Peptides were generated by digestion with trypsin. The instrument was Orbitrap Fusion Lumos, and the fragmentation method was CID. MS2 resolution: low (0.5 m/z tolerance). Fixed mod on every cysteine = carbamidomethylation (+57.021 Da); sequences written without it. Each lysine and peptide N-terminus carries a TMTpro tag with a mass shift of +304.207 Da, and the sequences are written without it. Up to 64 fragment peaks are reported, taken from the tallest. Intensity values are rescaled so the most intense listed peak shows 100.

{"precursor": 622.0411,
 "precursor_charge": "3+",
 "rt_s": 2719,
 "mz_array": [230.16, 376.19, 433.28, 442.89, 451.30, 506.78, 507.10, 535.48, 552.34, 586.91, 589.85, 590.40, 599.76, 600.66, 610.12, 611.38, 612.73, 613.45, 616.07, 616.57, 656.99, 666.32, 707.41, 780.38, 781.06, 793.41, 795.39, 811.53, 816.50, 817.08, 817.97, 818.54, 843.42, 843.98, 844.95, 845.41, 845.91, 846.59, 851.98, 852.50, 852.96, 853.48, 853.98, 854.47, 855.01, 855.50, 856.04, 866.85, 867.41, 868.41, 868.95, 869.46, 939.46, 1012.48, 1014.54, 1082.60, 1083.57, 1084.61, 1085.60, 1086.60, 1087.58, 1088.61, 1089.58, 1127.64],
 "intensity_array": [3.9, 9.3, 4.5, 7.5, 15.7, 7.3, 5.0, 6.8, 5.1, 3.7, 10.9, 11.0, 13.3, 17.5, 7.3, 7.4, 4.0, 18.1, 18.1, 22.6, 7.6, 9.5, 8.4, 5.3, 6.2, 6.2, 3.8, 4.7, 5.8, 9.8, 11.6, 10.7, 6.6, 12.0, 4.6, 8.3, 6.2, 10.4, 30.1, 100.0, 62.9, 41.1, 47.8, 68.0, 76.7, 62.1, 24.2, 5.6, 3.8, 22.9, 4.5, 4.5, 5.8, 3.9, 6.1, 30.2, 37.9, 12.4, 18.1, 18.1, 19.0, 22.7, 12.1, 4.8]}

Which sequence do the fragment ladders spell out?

The precursor sits at m/z 622.0411 with charge 3+, so the neutral mass is 1863.101 Da.

Here is the y series, read from the C-terminus and starting from water plus a proton (19.018):
y1 451.30: +432.28 = K(+304.21)
y2 552.34: +101.04 = T
y3 666.32: +113.98 = N
y4 795.39: +129.07 = E
y5 852.50: +57.11 = G
y7 1127.64: +275.14 = possibly C(+57.02) + D, or F + Q, or M(+15.99) + Q
How far from the last y ion to MH+? 736.47 = K(+304.21) with the terminal +304.21

The steps fix K[gap 275.14]GENTK, where a mass stands for residues that they leave open.

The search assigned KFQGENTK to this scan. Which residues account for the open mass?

- FQ: calculated 275.127, observed 275.14
Its calculated mass is 1863.104 Da, and the precursor gives 1863.101.

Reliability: confident
Fragment ions: 451.30 y1; 552.34 y2; 666.32 y3; 795.39 y4; 852.50 y5; 1127.64 y7; 442.89 b2 2+; 1012.48 b3; 506.78 b3 2+; 599.76 b5 2+; 656.99 b6 2+; 707.41 b7 2+; 433.28 y1-H2O; 616.07 precursor-H2O 3+